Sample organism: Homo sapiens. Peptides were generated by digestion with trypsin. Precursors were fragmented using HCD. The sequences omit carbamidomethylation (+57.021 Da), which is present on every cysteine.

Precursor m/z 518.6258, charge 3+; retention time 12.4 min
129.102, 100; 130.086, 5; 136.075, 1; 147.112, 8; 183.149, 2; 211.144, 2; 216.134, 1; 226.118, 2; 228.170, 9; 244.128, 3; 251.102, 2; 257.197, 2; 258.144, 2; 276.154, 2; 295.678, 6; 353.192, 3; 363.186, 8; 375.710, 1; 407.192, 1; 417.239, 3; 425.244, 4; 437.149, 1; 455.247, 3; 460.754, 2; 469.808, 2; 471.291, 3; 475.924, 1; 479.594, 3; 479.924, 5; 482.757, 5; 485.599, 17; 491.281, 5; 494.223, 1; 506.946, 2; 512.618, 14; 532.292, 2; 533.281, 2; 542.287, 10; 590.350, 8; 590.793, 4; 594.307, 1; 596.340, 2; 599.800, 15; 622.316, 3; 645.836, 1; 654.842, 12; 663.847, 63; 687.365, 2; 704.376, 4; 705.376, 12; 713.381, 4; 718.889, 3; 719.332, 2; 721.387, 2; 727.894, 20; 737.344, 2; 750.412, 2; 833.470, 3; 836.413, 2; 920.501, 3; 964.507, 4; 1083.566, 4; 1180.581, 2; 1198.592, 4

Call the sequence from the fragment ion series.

Precursor m/z 518.6258, charge 3+, neutral mass 1552.856 Da.

Here is the y series, read from the C-terminus and starting from water plus a proton (19.018):
y1 147.112: +128.094 = K
y2 276.154: +129.042 = E
y3 363.186: +87.032 = S
y4 491.281: +128.095 = K
y5 590.350: +99.069 = V
y6 705.376: +115.026 = D
y7 833.470: +128.094 = K
y8 920.501: +87.031 = S
y9 1083.566: +163.065 = Y
y10 1198.592: +115.026 = D
Spacing between the final y ion and MH+: 355.27 = residues not identified by this step

b series, N-terminal residue first, counted from a proton (1.007):
b2 228.170: +227.163 = maybe K + V; order not shown
b4 471.291: +243.121 = maybe D + K, or R + S; order not shown
b6 721.387: +250.096 = maybe S + Y; order not shown
b8 964.507: +243.120 = maybe D + K, or G + W, or R + S; order not shown

Joining the ladders at b 228.170 and y 1198.592: 128.11 = K

Together the steps give <227.163>KDYSKDVKSEK, with each open stretch written as its mass.

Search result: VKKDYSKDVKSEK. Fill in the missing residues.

VK accounts for the 227.163 gap (calc. 227.163).
Calculated mass 1552.846 Da; observed 1552.856 Da.

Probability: 99%
Peak annotations: {"129.102": "y1-H2O", "130.086": "y1-NH3", "136.075": "imm. Y", "147.112": "y1", "211.144": "b2-NH3", "216.134": "int SK", "228.170": "b2", "244.128": "int KD", "251.102": "int YS", "257.197": "int KK", "258.144": "y2-H2O", "276.154": "y2", "295.678": "y5++", "353.192": "y6++", "363.186": "y3", "407.192": "int KDY", "417.239": "y7++", "425.244": "b7++", "460.754": "y8++", "471.291": "b4", "482.757": "b8++", "485.599": "y12+++", "491.281": "y4", "494.223": "int KDYS", "512.618": "precursor-H2O+++", "532.292": "b9++", "533.281": "y9-H2O++", "542.287": "y9++", "590.350": "y5", "590.793": "y10-H2O++", "596.340": "b10++", "599.800": "y10++", "654.842": "y11-H2O++", "663.847": "y11++", "687.365": "y6-H2O", "704.376": "b12++", "705.376": "y6", "718.889": "y12-H2O++", "721.387": "b6", "727.894": "y12++", "833.470": "y7", "920.501": "y8", "964.507": "b8", "1083.566": "y9", "1180.581": "y10-H2O", "1198.592": "y10"}